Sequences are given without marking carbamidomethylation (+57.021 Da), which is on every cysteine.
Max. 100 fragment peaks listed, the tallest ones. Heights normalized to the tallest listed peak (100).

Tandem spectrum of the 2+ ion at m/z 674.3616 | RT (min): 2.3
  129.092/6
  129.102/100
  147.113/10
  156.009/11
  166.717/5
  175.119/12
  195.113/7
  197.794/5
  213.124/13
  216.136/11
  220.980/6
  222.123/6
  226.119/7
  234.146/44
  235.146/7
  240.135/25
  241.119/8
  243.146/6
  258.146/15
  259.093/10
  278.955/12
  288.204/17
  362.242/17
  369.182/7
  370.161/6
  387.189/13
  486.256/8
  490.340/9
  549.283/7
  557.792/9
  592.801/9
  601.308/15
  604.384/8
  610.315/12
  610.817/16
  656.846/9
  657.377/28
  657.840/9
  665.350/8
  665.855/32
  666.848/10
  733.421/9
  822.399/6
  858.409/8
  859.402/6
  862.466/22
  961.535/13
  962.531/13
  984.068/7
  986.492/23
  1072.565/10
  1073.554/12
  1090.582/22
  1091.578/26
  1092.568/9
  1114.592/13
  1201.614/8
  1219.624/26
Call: KEEVEENKKSK
How sure: secure
PTMs: none
Elemental formula: C56H98N16O22
Calculated monoisotopic mass: 1346.7042 Da
Precursor mass error: +3.3 ppm
Bond coverage: 10 of 10
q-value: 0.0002
Protein: Bromodomain-containing protein 4 (BRD4, O60885)
Position in protein: 554-564
Peak labels:
y1-H2O: 129.102
y1: 147.113
y2-H2O: 216.136
y2: 234.146
b2-H2O: 240.135
b2-NH3: 241.119
internal NK: 243.146
b2: 258.146
internal EE: 259.093
y3: 362.242
b3-H2O: 369.182
b3-NH3: 370.161
b3: 387.189
b4: 486.256
y4: 490.340
b9-NH3²⁺: 549.283
b9²⁺: 557.792
b10-NH3²⁺: 592.801
b10²⁺: 601.308
y5: 604.384
y10²⁺: 610.315
y10²⁺ isotope: 610.817
precursor-H2O²⁺: 665.350
precursor-NH3²⁺: 665.855
y6: 733.421
y7: 862.466
y8: 961.535
y8 isotope: 962.531
b8: 986.492
y9-H2O: 1072.565
y9-NH3: 1073.554
y9: 1090.582
y9 isotope: 1091.578
b9: 1114.592
b10: 1201.614
y10: 1219.624

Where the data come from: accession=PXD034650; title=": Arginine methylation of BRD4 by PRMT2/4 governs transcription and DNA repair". Organism(s): Homo sapiens. Recorded for this sample: strain: HEK293T; material: Myc-BRD4 immunoprecipitate gel band; genotype: overexpression of Myc-BRD4. Cleaved with trypsin. For these measurements the instrument was Orbitrap Fusion Lumos and fragmentation was done by HCD.